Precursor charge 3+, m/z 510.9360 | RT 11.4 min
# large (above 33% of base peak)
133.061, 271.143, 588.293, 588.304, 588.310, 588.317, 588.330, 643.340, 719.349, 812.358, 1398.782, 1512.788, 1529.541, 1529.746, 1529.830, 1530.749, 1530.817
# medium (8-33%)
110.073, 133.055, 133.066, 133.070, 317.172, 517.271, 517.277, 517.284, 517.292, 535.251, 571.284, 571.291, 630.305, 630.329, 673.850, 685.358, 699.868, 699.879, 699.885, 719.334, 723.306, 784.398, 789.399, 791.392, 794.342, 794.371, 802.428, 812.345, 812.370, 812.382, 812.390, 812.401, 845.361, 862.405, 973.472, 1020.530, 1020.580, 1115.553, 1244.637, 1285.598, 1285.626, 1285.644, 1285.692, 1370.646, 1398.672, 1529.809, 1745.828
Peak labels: 110.07 [Imm-H] | 133.06 [y1] | 317.17 [y3] | 535.25 [b10-NH3++] | 571.29 [y10-NH3++] | 630.33 [y11++] | 643.34 [b12++] | 673.85 [y12++] | 699.87 [b13++] | 845.36 [b8] | 973.47 [b9] | 1285.64 [b12] | 1398.78 [b13]
Proposed peptide: SPSTHYTAKIQALN
Probability correct: 99%
Monoisotopic mass: 1529.7838 Da
Precursor error: +1.5 ppm
Matched intensity: 18%
Backbone bonds with an ion: 7 of 13
From protein: Tenascin (TNC, P24821)
Residues: 1946-1959
Protein's organism: Homo sapiens
Observed mass: 1529.786 Da

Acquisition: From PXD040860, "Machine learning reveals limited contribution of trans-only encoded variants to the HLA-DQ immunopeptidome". Sampled organism(s): Homo sapiens. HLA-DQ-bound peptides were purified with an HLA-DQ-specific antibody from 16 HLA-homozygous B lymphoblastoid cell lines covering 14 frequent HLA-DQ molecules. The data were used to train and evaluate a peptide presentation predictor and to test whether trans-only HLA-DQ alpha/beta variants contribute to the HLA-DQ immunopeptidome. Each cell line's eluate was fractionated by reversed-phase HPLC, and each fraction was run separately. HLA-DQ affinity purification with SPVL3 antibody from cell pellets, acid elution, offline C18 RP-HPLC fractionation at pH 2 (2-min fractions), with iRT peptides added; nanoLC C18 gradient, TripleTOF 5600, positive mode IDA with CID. Conditions of this sample: run type: fraction series; strain: IHW09052; material: HLA-homozygous B lymphoblastoid cells; medium: RPMI with 15% fetal bovine serum and sodium pyruvate; extract: HLA-DQ-bound peptides (SPVL3 antibody affinity eluate); fraction: RP-HPLC fraction 18. Protease treatment was omitted before the peptides were measured. Acquired on TripleTOF 5600.